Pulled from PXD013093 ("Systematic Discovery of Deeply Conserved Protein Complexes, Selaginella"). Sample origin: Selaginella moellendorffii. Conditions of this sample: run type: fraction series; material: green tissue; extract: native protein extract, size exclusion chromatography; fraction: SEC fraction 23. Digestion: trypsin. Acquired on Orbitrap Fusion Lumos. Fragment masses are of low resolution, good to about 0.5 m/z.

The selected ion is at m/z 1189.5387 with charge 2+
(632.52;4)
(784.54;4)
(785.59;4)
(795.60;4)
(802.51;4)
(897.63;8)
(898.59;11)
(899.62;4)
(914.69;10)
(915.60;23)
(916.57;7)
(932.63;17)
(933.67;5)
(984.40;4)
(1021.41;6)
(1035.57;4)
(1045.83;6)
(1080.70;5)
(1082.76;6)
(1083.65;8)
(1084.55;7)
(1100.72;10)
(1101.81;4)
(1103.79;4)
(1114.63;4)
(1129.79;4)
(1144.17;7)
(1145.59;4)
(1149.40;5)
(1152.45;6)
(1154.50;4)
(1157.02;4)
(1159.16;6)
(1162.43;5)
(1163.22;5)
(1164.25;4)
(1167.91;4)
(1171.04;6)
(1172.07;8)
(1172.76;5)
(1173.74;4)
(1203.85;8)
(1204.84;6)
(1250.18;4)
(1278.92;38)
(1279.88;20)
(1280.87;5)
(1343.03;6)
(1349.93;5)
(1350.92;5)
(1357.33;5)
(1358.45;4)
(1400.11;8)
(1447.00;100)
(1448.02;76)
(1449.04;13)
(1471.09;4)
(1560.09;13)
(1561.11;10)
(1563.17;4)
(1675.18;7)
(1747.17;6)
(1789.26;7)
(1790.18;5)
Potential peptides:
#1 GNTMWNDLPAPTGDLYSWDPK 0.99
Mods: none; Molecular formula: C107H152N26O34S; Calculated mass: 2377.0685 Da; Error: -2.4 ppm; Matched intensity: 66%; Cleavages seen: 9 of 20; Order not shown by the fragments: G1-W5, P11-T12, G13-L15, S17-K21
Interpreted peaks: y13 at 1447.00 | y13 isotope at 1448.02 | y11 at 1278.92 | b8-NH3 at 915.60 | y11 isotope at 1279.88 | b8 at 932.63 | y14 at 1560.09 | b10 at 1100.72 | y14 isotope at 1561.11 | b8-H2O at 914.69 | b10-NH3 at 1083.65 | y16 at 1789.26 | b8-NH3 isotope at 916.57 | y15 at 1675.18 | b10-NH3 isotope at 1084.55 | b10-H2O at 1082.76 | b16 at 1747.17 | b8 isotope at 933.67 | y12 at 1349.93 | y16 isotope at 1790.18 | y12 isotope at 1350.92 | y9 at 1080.70 | y6 at 795.60 | b7-NH3 at 802.51 | y5 at 632.52 | b10 isotope at 1101.81